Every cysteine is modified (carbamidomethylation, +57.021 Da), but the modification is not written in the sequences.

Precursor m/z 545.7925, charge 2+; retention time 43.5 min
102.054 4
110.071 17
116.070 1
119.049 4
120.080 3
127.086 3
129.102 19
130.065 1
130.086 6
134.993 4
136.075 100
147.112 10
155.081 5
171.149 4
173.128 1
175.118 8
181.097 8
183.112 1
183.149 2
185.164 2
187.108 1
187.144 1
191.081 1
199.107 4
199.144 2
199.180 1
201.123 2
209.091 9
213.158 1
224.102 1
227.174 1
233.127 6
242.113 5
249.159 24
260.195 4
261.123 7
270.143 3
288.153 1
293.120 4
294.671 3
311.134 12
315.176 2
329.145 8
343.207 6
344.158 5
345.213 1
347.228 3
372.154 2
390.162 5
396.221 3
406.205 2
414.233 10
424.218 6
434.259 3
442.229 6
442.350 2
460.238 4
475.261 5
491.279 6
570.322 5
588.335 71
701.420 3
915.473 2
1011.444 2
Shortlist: {"EPYIPGSSLK": "99%"}
Elemental formula: C50H79N11O16; Calculated monoisotopic mass: 1089.5706 Da; Bond coverage: 7 of 9; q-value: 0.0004; Precursor neutral mass: 1089.570 Da; Order taken from the database: E1-Y3
What each peak is:
| m/z | ion |
|---|---|
| 102.054 | a1 |
| 127.086 | PG-CO internal |
| 129.102 | y1-H2O |
| 130.086 | y1-NH3 |
| 136.075 | imm(Y) |
| 147.112 | y1 |
| 155.081 | PG internal |
| 173.128 | SL-CO internal |
| 183.112 | SL-H2O internal |
| 199.107 | a2 |
| 201.123 | SL internal |
| 209.091 | b2-H2O |
| 224.102 | PGS-H2O internal |
| 233.127 | PY-CO internal |
| 242.113 | PGS internal |
| 260.195 | y2 |
| 261.123 | PY internal |
| 270.143 | SSL-H2O internal |
| 288.153 | SSL internal |
| 294.671 | y6^2+ |
| 329.145 | PGSS internal |
| 347.228 | y3 |
| 372.154 | b3-H2O |
| 390.162 | b3 |
| 434.259 | y4 |
| 442.229 | PGSSL internal |
| 491.279 | y5 |
| 570.322 | y6-H2O |
| 588.335 | y6 |
| 701.420 | y7 |

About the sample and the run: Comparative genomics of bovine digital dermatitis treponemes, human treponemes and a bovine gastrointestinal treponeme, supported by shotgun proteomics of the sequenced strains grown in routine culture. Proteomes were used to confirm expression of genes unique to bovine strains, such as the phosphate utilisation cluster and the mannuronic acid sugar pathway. The protease used was trypsin. For these measurements the instrument was Q Exactive.